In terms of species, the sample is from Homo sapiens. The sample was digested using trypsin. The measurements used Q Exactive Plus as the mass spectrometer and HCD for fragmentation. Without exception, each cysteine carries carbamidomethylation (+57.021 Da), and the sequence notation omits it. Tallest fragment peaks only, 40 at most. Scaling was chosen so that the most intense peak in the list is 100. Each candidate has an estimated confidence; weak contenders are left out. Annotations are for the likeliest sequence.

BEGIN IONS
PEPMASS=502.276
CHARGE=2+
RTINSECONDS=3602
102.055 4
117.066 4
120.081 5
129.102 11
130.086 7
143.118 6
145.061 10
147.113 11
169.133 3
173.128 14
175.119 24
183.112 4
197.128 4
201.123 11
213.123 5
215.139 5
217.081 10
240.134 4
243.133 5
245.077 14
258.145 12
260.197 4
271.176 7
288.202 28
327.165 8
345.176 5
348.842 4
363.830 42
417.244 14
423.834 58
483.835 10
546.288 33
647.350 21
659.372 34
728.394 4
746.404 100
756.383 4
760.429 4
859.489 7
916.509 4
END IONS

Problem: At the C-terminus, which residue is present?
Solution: Arginine (R).

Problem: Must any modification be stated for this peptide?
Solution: No, none to report.

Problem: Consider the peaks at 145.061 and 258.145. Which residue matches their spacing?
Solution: Gap 113.084: leucine or isoleucine (L/I), residue mass 113.084.

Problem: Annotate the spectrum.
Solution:
ion	m/z
y1	175.119
y2	288.202
y3	417.244
y4	546.288
y5	659.372
y6	746.404
y7	859.489
y8	916.509
b2	145.061
b3	258.145
b4	345.176
y2-NH3	271.176
y6-H2O	728.394
b3-H2O	240.134
b4-H2O	327.165
a2	117.066
internal-LS-CO	173.128
internal-LS-H2O	183.112
internal-LS	201.123
internal-LE-CO	215.139
internal-LE	243.133
imm. E	102.055

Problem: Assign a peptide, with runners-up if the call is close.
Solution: SGLSLEELR
P(correct): 0.99

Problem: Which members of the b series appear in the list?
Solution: b2, b3 and b4.